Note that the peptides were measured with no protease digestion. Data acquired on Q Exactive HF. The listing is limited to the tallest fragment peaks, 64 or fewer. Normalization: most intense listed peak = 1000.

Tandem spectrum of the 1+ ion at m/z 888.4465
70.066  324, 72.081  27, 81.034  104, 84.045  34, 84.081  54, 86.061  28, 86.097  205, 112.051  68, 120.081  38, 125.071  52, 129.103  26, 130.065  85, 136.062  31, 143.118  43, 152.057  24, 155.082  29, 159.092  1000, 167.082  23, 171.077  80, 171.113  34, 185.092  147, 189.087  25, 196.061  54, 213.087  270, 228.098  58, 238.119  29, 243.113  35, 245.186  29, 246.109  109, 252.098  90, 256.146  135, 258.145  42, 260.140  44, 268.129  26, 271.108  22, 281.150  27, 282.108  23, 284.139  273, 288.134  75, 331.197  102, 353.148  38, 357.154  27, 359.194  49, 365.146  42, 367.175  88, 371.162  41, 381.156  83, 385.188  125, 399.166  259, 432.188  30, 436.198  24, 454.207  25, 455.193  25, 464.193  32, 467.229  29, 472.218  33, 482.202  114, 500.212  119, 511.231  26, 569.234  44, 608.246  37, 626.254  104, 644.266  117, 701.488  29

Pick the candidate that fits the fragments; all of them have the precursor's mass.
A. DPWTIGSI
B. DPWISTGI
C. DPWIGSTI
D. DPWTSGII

The answer is D, DPWTSGII. Matches (b and y ions) = 3 for A, 2 for B, 2 for C and 5 for D.

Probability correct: 0.98
Assigned peaks:
- immonium P, 70.066
- immonium L/I, 86.097
- int. GI-CO, 143.118
- immonium W, 159.092
- int. TS-H2O, 171.077
- int. GI, 171.113
- a2, 185.092
- int. TS, 189.087
- b2, 213.087
- int. TSG-H2O, 228.098
- y2, 245.186
- int. TSG, 246.109
- int. PW-CO, 256.146
- int. SGI, 258.145
- int. WT-CO, 260.140
- int. PW, 284.139
- int. WT, 288.134
- int. TSGI, 359.194
- int. PWT-H2O, 367.175
- int. PWT, 385.188
- b3, 399.166
- int. WTSG, 432.188
- a4, 472.218
- b4-H2O, 482.202
- b4, 500.212
- b5-H2O, 569.234
- b6-H2O, 626.254
- b6, 644.266